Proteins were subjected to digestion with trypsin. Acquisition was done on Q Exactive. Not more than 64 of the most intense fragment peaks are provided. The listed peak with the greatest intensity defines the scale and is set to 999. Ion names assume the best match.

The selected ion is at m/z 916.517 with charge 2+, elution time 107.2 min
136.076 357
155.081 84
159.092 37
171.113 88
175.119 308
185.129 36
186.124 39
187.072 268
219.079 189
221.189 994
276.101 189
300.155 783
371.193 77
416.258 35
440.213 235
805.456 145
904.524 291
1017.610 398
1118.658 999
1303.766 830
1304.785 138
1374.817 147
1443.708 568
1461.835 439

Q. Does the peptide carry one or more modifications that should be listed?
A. None to report.

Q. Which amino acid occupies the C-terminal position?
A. Arginine, R.

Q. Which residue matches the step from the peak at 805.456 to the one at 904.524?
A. A gap of 99.068 fits valine (V), residue mass 99.068.

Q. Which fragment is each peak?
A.
ion	m/z
int GL	171.113
y(1)	175.119
int AL	185.129
int GK	186.124
b(2)	187.072
b(3)	300.155
b(4)	371.193
y(4)	416.258
b(5)-H2O	440.213
y(7)	805.456
y(8)	904.524
y(9)	1017.610
y(10)	1118.658
y(12)	1303.766
y(13)	1374.817
y(14)	1461.835

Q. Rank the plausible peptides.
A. DALASAGKTLVELFGLAR
Confidence: 99%

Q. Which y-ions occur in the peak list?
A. y1, y4, y7, y8, y9, y10, y12, y13 and y14.